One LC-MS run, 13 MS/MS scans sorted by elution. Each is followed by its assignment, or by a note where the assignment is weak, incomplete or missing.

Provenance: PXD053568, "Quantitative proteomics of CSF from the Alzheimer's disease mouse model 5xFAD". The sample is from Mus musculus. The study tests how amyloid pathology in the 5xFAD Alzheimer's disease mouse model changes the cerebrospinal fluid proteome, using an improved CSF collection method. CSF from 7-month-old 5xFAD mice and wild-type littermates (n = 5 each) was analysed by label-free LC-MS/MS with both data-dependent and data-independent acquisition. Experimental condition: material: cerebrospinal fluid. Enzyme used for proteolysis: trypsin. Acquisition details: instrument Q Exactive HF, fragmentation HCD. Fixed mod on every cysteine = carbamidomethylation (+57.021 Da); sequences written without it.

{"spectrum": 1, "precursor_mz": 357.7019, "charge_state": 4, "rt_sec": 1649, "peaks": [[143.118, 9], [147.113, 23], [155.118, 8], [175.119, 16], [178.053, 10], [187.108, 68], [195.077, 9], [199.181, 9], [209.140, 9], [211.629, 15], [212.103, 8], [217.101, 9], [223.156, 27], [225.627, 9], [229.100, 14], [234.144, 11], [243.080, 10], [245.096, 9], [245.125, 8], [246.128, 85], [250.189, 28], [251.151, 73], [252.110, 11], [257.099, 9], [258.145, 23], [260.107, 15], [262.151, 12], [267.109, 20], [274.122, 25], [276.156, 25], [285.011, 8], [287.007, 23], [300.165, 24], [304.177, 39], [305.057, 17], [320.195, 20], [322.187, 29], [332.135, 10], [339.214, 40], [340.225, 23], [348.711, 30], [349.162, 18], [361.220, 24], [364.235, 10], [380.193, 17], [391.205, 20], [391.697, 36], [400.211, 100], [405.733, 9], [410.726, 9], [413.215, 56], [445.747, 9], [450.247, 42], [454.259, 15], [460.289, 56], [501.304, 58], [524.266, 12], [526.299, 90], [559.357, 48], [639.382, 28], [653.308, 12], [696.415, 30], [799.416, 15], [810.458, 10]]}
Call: HLAQAPNHVVVSR
Certainty: very strong, 99%
Calculated monoisotopic mass: 1426.7793 Da
Mass error: -0.6 ppm
Bond coverage: 11 of 12
Cleavage: one end was not made by the enzyme
Stretches of unproven order: H1-L2
Fragment ions: b2 at 251.151, y4 at 460.289, y5 at 559.357, b4 at 450.247, b3-H2O at 304.177, y6 at 696.415, y6 2+ at 348.711, b3 at 322.187, a2 at 223.156, y3 at 361.220, internal PNH at 349.162, y1 at 175.119, y8 2+ at 454.259, y2 at 262.151, y7 at 810.458, y8-NH3 2+ at 445.747, y7 2+ at 405.733, b4 2+ at 225.627, y2-NH3 at 245.125

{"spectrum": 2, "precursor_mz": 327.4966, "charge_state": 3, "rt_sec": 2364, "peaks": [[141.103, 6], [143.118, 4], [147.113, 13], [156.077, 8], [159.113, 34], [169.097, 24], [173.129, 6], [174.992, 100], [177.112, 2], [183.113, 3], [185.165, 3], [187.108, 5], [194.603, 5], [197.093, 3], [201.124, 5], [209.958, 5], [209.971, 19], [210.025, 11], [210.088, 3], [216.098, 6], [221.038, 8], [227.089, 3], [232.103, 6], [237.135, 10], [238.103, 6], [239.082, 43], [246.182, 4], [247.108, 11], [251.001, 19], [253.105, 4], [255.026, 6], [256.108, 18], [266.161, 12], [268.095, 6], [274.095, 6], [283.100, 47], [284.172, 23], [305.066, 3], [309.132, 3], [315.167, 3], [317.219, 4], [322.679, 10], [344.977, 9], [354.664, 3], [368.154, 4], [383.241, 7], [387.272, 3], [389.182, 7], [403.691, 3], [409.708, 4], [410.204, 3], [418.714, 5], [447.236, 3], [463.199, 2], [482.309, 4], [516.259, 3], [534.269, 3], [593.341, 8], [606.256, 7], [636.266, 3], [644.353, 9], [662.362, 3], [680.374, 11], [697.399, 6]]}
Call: no reliable match

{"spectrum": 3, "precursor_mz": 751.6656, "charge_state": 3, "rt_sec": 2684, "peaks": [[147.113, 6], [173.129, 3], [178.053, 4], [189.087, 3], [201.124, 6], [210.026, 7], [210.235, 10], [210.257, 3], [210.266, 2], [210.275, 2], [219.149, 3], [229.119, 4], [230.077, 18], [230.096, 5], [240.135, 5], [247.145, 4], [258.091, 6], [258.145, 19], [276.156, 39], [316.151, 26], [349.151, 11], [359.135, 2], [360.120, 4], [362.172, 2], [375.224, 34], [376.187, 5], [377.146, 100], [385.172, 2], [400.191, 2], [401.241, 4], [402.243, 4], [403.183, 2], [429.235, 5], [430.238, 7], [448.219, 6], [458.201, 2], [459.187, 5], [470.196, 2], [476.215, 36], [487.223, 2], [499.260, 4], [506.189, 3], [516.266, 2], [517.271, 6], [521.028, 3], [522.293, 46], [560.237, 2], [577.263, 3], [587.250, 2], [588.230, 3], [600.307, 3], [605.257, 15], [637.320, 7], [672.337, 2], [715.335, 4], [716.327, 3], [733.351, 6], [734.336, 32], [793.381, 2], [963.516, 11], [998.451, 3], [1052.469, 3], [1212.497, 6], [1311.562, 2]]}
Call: PCPVAQSAMVCGSDGHTYTSK
Certainty: moderate, 65%
Fragment ions: y1 at 147.113, b2 at 258.091, y11 at 1212.497, a2 at 230.096, y10 at 1052.469, y19 2+ at 998.451, y12 at 1311.562, y7 at 793.381

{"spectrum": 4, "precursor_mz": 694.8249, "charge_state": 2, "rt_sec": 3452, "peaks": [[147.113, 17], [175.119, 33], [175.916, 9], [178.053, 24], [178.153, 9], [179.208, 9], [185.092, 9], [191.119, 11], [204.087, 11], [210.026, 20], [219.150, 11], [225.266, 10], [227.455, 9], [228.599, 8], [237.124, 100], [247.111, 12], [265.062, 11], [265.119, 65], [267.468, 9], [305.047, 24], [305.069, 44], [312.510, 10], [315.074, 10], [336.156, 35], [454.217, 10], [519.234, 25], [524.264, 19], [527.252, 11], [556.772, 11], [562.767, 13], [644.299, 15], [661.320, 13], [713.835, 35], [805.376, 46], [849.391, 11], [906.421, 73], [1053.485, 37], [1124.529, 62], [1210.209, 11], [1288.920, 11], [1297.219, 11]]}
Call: TYAFTGSHYWR
Certainty: very strong, 99%
Calculated monoisotopic mass: 1387.6309 Da
Mass error: +3.1 ppm
Bond coverage: 8 of 10
Protein: Hemopexin (Hpx, Q91X72)
Cleavage: one end was not made by the enzyme
Stretches of unproven order: G6-S7, Y9-W10
Fragment ions: a2 at 237.124, y7 at 906.421, b2 at 265.119, y9 at 1124.529, y6 at 805.376, y8 at 1053.485, b3 at 336.156, y1 at 175.119, y3 at 524.264, y10 2+ at 644.299, y4 at 661.320, y9 2+ at 562.767, b2-H2O at 247.111, y8 2+ at 527.252

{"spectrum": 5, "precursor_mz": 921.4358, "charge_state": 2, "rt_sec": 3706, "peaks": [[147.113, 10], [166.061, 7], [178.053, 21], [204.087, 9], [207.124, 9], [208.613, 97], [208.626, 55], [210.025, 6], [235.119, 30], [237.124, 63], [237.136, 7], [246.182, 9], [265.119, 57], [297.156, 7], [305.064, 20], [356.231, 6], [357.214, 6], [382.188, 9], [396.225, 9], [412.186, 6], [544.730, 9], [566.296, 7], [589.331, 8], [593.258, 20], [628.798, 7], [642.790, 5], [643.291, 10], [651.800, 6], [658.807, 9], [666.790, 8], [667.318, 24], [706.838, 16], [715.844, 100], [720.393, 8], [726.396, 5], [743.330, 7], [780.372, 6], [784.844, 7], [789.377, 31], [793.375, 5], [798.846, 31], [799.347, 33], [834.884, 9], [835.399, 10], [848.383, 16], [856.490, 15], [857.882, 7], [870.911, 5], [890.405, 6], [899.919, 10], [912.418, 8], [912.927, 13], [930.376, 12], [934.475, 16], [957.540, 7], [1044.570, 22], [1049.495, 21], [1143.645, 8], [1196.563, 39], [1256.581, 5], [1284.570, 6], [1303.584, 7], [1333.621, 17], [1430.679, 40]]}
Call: TYFPHFDVSHGSAQVK + a sodium ion in place of a proton (+21.982 Da) (site open)
Certainty: strong, 90%
Fragment ions: y13 2+ at 715.844, a2 at 237.124, b2 at 265.119, y13 at 1430.679, y11 at 1196.563, b14 2+ M+1 at 799.347, b14 2+ at 798.846, y14 2+ at 789.377, internal PH at 235.119, y12 2+ at 667.318, y10 at 1049.495, y12 at 1333.621, b15 2+ at 848.383, y13-H2O 2+ at 706.838, p-NH3 2+ at 912.927, b7 at 930.376, y1 at 147.113, internal FPH at 382.188, y2 at 246.182, internal PH-CO at 207.124, y12-NH3 2+ at 658.807, y6 at 589.331, y3-NH3 at 357.214, b3 at 412.186, y14-H2O 2+ at 780.372, y3-H2O at 356.231, y15 2+ at 870.911, y7 at 726.396, b6 at 793.375

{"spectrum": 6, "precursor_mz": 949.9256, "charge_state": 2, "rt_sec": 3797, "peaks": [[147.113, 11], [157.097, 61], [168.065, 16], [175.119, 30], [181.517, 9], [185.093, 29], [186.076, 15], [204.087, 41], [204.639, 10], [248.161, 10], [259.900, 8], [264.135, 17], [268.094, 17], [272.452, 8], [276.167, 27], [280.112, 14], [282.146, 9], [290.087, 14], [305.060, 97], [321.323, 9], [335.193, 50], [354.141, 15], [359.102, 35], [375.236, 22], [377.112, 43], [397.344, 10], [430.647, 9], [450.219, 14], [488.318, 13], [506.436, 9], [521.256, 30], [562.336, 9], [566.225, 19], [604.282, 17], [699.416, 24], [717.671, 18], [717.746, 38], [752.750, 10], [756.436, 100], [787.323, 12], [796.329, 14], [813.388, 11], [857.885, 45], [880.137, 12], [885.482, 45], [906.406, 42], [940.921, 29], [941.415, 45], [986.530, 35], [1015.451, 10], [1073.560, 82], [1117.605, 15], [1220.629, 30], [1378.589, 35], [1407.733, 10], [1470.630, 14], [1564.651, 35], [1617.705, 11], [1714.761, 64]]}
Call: SPPFDNQLNVEDADSTK plus a sodium ion in place of a proton (+21.982 Da), site not determined
Certainty: strong, 90%
Protein: Secretogranin-3 (Scg3, P47867)
Fragment ions: y15 at 1714.761, a2 at 157.097, y3 at 335.193, p-NH3 2+ at 941.415, y15 2+ at 857.885, y16 2+ at 906.406, b14 at 1564.651, b12 at 1378.589, y5 at 521.256, b2 at 185.093, p-H2O 2+ at 940.921, b3-H2O at 264.135, y4 at 450.219, y13 at 1470.630, y14 at 1617.705, y1 at 147.113, y2 at 248.161, b3 at 282.146

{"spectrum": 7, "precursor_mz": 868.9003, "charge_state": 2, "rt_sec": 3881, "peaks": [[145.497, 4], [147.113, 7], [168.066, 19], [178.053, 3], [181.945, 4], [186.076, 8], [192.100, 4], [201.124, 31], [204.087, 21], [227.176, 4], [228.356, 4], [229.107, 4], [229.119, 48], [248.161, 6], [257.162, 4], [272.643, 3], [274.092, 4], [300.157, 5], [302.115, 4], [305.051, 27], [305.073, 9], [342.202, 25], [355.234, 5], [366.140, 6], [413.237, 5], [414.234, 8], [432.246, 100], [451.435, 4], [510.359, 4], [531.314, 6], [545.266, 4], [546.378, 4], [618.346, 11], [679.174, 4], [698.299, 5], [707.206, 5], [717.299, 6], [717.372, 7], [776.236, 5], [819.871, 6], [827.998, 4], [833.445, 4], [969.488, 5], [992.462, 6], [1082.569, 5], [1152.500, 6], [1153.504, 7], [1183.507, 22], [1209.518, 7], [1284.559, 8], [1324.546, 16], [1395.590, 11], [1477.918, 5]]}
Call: DLLAN(+0.98)GCCDVSVPSTK
Certainty: strong, 90%
Calculated monoisotopic mass: 1735.7757 Da
Mass error: +6.0 ppm
Bond coverage: 11 of 15
Protein: SREBP regulating gene protein (Spring1, Q8BTG6)
Stretches of unproven order: D1-L2, C8-V10, P13-S14
Fragment ions: y4 at 432.246, b2 at 229.119, a2 at 201.124, b3 at 342.202, y12 at 1324.546, y6 at 618.346, y13 at 1395.590, y4-H2O at 414.234, y10 M+1 at 1153.504, y1 at 147.113, y11 at 1209.518, y9 at 992.462, y2 at 248.161, y5 at 531.314, y10 at 1152.500, internal LAN(+0.98) at 300.157, y13 2+ at 698.299, b4 at 413.237, internal LL at 227.176

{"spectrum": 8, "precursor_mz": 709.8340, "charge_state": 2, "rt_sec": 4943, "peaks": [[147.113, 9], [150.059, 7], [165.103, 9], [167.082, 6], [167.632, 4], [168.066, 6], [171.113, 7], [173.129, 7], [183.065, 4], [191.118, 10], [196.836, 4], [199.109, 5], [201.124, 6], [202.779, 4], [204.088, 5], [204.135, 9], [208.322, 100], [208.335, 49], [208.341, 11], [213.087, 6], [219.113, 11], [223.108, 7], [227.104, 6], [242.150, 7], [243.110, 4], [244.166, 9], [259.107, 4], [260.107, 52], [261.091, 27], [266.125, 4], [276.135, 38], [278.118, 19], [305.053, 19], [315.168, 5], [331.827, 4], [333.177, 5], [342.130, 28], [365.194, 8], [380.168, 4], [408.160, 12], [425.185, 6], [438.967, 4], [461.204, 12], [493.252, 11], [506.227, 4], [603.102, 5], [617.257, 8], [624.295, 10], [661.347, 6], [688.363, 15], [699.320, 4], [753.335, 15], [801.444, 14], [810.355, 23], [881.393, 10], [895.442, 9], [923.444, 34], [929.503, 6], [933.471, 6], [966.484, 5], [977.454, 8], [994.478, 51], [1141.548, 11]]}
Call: LNHQMEGLAFQM
Certainty: very strong, 99%
Calculated monoisotopic mass: 1417.6482 Da
Mass error: +3.7 ppm
Bond coverage: 9 of 11
Protein: Apolipoprotein A-IV (Apoa4, P06728)
Cleavage: one end was not made by the enzyme
Stretches of unproven order: L1-H3
Fragment ions: y2-H2O at 260.107, b9 at 994.478, b8 at 923.444, y2-NH3 at 261.091, b7 at 810.355, y2 at 278.118, b6 at 753.335, y3-NH3 at 408.160, b4 at 493.252, b10 at 1141.548, b5 at 624.295, a8 at 895.442, b3 at 365.194, b9-NH3 at 977.454, internal GLA at 242.150, y1 at 150.059, y3 at 425.185, a9 at 966.484, internal NHQ at 380.168

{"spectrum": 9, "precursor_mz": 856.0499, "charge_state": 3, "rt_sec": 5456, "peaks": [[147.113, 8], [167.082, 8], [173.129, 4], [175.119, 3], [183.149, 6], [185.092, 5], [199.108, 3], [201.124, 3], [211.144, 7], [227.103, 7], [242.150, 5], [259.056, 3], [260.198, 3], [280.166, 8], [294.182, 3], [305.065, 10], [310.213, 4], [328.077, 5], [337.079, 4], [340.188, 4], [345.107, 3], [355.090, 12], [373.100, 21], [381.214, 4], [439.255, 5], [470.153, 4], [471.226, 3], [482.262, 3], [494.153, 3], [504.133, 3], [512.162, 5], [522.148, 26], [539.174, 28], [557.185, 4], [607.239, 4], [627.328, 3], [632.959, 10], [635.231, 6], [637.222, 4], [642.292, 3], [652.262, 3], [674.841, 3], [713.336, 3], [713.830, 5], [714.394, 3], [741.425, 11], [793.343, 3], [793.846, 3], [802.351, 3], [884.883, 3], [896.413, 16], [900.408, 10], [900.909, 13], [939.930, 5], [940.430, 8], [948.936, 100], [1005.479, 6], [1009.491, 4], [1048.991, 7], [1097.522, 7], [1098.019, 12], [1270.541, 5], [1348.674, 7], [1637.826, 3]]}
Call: (+27.99)-DDNPSLPPFERPEAEAMCTSFK
Certainty: strong, 85%
Calculated monoisotopic mass: 2565.1152 Da
Mass error: +4.9 ppm
Bond coverage: 13 of 21
Protein: Albumin (Alb, P07724)
Stretches of unproven order: D1-D2, P8-E10, P12-M17
Fragment ions: y16 2+ at 948.936, b5-H2O at 539.174, b3 at 373.100, y15 2+ M+1 at 900.909, b3-H2O at 355.090, y19 2+ M+1 at 1098.019, y15 2+ at 900.408, internal PS-H2O at 167.082, y1 at 147.113, y16-NH3 2+ at 940.430, internal PE at 227.103, internal LP at 211.144, y18 2+ at 1048.991, y19 2+ at 1097.522, internal LP-CO at 183.149, y17 2+ at 1005.479, y16-H2O 2+ at 939.930, y12 2+ at 713.830, y11 at 1270.541, internal PS at 185.092, b4 at 470.153, internal SL-CO at 173.129, y3 at 381.214, b5 at 557.185, b6-H2O at 652.262, y2 at 294.182, internal PPFER at 627.328, y4 at 482.262, b2 at 259.056, internal PE-CO at 199.108, y5 at 642.292, internal SL at 201.124, a3 at 345.107, internal PPFE at 471.226

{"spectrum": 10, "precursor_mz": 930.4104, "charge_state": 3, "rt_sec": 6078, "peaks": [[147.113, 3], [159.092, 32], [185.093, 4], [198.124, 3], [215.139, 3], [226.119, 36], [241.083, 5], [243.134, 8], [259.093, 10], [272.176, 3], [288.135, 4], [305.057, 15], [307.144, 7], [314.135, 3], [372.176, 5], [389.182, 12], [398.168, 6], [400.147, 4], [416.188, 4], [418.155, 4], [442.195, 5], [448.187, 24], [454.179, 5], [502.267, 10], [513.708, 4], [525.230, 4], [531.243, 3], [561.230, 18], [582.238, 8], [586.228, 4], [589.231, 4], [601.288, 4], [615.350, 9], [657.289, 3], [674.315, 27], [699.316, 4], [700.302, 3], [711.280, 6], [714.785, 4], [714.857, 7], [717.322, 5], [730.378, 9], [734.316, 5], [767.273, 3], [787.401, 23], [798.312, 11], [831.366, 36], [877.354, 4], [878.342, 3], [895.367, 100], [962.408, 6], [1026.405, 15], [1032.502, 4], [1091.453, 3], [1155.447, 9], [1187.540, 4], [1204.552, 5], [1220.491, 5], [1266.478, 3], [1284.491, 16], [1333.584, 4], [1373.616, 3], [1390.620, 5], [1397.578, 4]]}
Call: GDPQYLLDSNTWIEEMPSEQM(+15.99)CK selected as M+2
Certainty: very strong, 99%
Calculated monoisotopic mass: 2786.1874 Da
Bond coverage: 16 of 22
Stretches of unproven order: G1-Q4, D8-T11
Fragment ions: y7 at 895.367, y7-CH4SO at 831.366, internal PQ at 226.119, imm(W) at 159.092, b6 at 674.315, y7 2+ at 448.187, b7 at 787.401, b5 at 561.230, y10 at 1284.491, y8 at 1026.405, internal PQY at 389.182, y6 at 798.312, internal EE at 259.093, internal PQYL at 502.267, internal PQYLLD at 730.378, internal PQYLL at 615.350, y9 at 1155.447, y4 at 582.238, internal IE at 243.134, y2 at 307.144, b4 at 398.168, y8-CH4SO at 962.408, y5 at 711.280, internal IEE at 372.176, y6-CH4SO at 734.316, y3 at 454.179, b11 at 1204.552, internal PSEQ at 442.195, internal EE-H2O at 241.083, b12 at 1390.620, y10-CH4SO at 1220.491, internal PSEQM(+15.99) at 589.231, y7-CH4SO 2+ at 416.188, y8 2+ at 513.708, y11 at 1397.578, y7-H2O at 877.354, y11-CH4SO at 1333.584, internal TW at 288.135, internal PS at 185.093, internal DSNT at 418.155, internal PQ-CO at 198.124, y1 at 147.113, y10-H2O at 1266.478, internal PSE at 314.135, internal IE-CO at 215.139, y7-NH3 at 878.342, y9-CH4SO at 1091.453, b6-NH3 at 657.289

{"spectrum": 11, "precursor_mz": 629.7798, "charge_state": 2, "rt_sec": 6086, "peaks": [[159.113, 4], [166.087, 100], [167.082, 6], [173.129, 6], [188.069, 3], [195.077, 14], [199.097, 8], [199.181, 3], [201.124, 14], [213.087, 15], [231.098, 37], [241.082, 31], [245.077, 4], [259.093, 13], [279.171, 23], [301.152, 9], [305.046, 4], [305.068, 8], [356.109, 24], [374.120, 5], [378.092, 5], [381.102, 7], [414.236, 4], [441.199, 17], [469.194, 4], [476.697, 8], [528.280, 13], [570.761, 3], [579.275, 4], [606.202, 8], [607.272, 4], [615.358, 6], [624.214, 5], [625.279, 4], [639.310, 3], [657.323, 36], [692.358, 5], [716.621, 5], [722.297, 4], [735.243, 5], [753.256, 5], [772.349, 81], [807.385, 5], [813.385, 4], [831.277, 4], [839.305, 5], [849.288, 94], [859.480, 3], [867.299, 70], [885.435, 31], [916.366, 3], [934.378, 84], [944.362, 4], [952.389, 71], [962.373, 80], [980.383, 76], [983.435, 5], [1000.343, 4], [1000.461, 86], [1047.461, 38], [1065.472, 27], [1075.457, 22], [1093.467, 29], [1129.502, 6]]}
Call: EEDIDENLLF with a sodium ion in place of a proton (+21.982 Da); the site is not settled
Certainty: strong, 90%
Protein: SPARC-like protein 1 (Sparcl1, P70663)
Fragment ions: y1 at 166.087, b7-H2O at 849.288, y8 at 1000.461, y6 at 772.349, b8-H2O at 962.373, b8 at 980.383, a8 at 952.389, b7 at 867.299, a2 at 231.098, y5 at 657.323, y7 at 885.435, b2-H2O at 241.082, b9 at 1093.467, a9 at 1065.472, b3-H2O at 356.109, y2 at 279.171, b9-H2O at 1075.457, b2 at 259.093, internal DE(+21.98)N at 381.102, y9 at 1129.502, b3 at 374.120, a7 at 839.305, b6 at 753.256, b6-H2O at 735.243, y8-NH3 at 983.435, internal ED at 245.077, b4-H2O at 469.194, y5-H2O at 639.310

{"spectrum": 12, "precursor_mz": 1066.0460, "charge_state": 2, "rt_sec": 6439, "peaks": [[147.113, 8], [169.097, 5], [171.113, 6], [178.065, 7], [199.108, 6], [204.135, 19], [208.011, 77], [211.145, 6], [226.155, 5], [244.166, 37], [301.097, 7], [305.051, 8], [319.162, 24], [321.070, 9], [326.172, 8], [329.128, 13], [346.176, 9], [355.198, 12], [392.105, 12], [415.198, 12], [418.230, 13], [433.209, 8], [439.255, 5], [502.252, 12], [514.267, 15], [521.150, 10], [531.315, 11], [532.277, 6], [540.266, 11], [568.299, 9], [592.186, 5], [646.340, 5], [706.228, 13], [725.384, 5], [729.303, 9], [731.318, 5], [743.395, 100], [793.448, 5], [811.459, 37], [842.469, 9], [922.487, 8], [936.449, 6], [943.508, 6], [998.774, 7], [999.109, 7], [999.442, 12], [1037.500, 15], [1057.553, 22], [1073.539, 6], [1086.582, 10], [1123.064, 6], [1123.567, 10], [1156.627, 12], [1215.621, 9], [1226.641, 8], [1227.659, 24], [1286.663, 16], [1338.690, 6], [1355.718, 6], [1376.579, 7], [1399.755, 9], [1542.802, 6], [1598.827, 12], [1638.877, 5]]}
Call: TPFSVGWQAVNTVPDLVDGK selected as M+1
Certainty: strong, 90%
Calculated monoisotopic mass: 2129.0793 Da
Bond coverage: 17 of 19
Protein: Contactin-4 (Cntn4, Q69Z26)
Stretches of unproven order: T1-P2, G6-W7
Fragment ions: y7 at 743.395, y12 at 1227.659, y3 at 319.162, y10 at 1057.553, y2 at 204.135, b5-H2O at 514.267, y4 at 418.230, b4-H2O at 415.198, y11 at 1156.627, y15 at 1598.827, internal PDLVD at 540.266, y5 at 531.315, y8 at 842.469, b3 at 346.176, b4 at 433.209, y1 at 147.113, internal PDL at 326.172, b10 at 1073.539, y13 at 1355.718, a2 at 171.113, y13-NH3 at 1338.690, y9 at 943.508, b5 at 532.277, b2 at 199.108, y7-H2O at 725.384, y6 at 646.340

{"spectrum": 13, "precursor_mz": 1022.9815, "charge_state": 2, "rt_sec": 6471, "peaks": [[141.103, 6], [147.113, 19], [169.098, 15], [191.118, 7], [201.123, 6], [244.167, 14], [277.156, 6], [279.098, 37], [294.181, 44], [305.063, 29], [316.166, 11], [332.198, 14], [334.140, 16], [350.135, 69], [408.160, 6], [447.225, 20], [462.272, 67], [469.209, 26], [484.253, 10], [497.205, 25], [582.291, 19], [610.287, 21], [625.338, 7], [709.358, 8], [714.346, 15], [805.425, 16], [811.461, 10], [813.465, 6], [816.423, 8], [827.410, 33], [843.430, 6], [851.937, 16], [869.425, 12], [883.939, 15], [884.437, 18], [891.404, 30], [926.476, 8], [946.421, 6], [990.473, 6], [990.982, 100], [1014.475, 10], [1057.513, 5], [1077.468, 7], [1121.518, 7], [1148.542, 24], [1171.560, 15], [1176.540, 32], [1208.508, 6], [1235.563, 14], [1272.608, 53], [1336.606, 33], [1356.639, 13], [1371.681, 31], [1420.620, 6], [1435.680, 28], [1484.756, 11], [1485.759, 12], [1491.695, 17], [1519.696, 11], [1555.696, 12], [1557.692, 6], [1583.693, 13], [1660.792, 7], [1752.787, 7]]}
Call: not identified